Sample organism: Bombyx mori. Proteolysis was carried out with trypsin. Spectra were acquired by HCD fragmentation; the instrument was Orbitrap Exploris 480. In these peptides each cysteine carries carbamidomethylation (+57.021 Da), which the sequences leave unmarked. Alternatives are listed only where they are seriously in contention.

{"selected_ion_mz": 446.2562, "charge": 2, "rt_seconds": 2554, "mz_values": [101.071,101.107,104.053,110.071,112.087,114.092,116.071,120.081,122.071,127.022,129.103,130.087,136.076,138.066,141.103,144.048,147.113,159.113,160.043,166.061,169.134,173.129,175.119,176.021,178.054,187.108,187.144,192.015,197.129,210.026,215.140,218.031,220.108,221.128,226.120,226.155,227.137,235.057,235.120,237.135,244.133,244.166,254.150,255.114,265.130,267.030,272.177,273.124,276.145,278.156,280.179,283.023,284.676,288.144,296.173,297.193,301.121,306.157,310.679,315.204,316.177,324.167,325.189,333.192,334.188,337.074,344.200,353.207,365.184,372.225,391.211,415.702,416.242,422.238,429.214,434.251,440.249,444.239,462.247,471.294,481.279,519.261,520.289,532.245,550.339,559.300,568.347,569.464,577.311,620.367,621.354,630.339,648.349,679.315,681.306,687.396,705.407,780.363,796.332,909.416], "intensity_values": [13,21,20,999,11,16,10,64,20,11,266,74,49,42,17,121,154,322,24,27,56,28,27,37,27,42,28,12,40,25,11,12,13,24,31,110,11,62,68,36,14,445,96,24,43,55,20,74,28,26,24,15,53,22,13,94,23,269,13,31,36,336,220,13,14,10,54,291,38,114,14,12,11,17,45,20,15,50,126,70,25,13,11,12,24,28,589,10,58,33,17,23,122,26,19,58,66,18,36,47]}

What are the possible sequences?
- SVHPVGAPK (very high)

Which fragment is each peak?
110.071	immonium H
568.347	y6
244.166	y2
324.167	b3
159.113	a2
353.207	y7++
306.157	b3-H2O
129.103	y1-H2O
325.189	int(PVGA)
147.113	y1
648.349	b7
372.225	y4
226.155	y2-H2O
254.150	int(PVG)
297.193	y3-H2O
130.087	y1-NH3
471.294	y5
235.120	int(HP)
705.407	y7
577.311	b6
169.134	int(PV-CO)
284.676	y6++
187.108	b2
197.129	int(PV)
237.135	int(VH)
315.204	y3
226.120	int(GAP)
559.300	b6-H2O
630.339	b7-H2O
101.107	immonium K
422.238	int(PVGAP)
391.211	int(HPVG)
334.188	int(VHP)
296.173	a3
520.289	b5
227.137	y2-NH3